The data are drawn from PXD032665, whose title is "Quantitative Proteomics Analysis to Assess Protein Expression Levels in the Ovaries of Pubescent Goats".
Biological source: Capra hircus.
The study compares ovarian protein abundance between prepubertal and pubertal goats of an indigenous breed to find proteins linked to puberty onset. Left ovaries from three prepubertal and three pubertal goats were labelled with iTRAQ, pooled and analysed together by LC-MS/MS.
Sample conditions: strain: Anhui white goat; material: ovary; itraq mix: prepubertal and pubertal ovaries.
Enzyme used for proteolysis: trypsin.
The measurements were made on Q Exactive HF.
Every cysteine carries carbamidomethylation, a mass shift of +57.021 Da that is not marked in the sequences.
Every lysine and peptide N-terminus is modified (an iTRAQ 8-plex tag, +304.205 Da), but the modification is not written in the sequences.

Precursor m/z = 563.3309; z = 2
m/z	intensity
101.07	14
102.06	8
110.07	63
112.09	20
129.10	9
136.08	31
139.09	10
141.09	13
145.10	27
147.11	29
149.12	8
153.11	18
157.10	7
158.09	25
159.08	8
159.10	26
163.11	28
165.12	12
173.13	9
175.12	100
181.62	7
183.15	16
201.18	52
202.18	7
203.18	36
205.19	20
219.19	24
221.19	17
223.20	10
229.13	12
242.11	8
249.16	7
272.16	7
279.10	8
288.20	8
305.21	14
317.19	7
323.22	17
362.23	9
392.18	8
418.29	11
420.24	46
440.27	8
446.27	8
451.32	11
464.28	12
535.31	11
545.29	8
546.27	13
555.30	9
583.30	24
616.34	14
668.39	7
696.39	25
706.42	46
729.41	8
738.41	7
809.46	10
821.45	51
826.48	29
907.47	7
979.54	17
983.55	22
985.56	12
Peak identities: y1 +R at 175.12; y3 +AA at 317.19; y6 +YLL at 706.42; b1 +D at 420.24; b2 +Y at 583.30; b3 +L at 696.39; b4 +L at 809.46; y1-NH3 at 158.09; y2-NH3 at 229.13; a2 at 555.30; a3 at 668.39; Imm-R-NH3 at 112.09; Imm-Y at 136.08; cleaved tag at 305.21
Possible identities:
* DYLLAAR | 95%
Modifications: only the fixed ones; Calculated monoisotopic mass: 1124.6497 Da; Backbone bonds with an ion: 5 of 6; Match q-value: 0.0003